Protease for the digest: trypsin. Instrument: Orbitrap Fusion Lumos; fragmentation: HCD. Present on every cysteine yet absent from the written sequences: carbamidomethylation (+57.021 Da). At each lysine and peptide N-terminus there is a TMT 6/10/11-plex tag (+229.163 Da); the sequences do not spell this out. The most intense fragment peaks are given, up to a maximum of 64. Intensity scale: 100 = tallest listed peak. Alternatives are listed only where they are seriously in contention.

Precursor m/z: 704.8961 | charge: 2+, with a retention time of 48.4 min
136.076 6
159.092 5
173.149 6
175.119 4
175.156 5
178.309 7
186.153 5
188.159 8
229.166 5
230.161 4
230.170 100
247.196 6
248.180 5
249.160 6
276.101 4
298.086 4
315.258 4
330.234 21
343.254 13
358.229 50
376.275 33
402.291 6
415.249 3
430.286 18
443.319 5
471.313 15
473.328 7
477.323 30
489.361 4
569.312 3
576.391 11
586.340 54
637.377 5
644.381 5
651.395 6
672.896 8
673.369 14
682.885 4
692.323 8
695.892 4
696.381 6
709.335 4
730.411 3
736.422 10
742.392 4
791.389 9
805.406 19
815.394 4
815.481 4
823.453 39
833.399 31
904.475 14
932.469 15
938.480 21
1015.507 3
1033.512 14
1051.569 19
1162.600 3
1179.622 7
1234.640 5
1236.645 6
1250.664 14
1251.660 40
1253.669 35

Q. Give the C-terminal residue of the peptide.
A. K, that is, lysine.

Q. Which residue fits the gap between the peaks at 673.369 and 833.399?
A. Delta = 160.030; match: cysteine (C) with carbamidomethylation (residue mass 160.031).

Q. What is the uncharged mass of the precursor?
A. Mass (neutral) 1407.778 Da, computed as (m/z − 1.00728) × 2.

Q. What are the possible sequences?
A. QLDSCVTK
How sure: 99%

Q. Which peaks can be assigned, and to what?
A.
230.170  intact tag
330.234  a1+
358.229  b1+
376.275  y1+
443.319  a2+
471.313  b2+
477.323  y2+
569.312  b3-NH3+
576.391  y3+
586.340  b3+
673.369  b4+
695.892  p-H2O++
696.381  p-NH3++
736.422  y4+
805.406  a5+
815.394  b5-H2O+
823.453  y5+
833.399  b5+
904.475  a6+
932.469  b6+
938.480  y6+
1015.507  b7-H2O+
1033.512  b7+
1051.569  y7+

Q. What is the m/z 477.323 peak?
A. m/z 477.323 is labelled y2+, which refers to the last 2 residues (TK), charge 1+.

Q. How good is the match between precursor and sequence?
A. We calculate m/z 704.8971, so the error is -1.5 ppm.

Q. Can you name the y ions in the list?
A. y1, y2, y3, y4, y5, y6 and y7.